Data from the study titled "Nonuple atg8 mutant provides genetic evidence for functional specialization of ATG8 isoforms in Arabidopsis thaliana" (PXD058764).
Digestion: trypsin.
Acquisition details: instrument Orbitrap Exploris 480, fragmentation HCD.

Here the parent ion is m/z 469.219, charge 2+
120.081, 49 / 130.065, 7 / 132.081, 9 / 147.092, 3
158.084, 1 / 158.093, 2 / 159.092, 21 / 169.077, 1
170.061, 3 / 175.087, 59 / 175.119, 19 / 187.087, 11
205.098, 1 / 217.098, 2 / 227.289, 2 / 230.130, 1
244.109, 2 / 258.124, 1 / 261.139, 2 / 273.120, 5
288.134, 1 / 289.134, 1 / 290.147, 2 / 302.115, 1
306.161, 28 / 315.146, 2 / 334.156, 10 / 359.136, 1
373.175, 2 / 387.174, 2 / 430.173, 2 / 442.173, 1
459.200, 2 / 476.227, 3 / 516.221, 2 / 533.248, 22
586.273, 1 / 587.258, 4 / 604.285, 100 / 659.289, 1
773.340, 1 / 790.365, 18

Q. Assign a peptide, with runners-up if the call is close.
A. FWAGWDR
Certainty: 99%

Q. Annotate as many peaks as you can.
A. 120.081 immonium F, 158.093 y1-NH3, 159.092 immonium W, 175.119 y1, 244.109 int GW, 258.124 y4-H2O++, 273.120 y2-NH3, 290.147 y2, 302.115 int WD, 306.161 a2, 315.146 int WAG, 334.156 b2, 359.136 int GWD, 387.174 y6-NH3++, 430.173 int AGWD, 459.200 y3-NH3, 476.227 y3, 516.221 y4-NH3, 533.248 y4, 586.273 y5-H2O, 587.258 y5-NH3, 604.285 y5, 773.340 y6-NH3, 790.365 y6

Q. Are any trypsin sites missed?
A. Zero missed sites.

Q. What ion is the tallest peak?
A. The signal at m/z 604.285 corresponds to y5, namely the last 5 residues (AGWDR), charge 1+.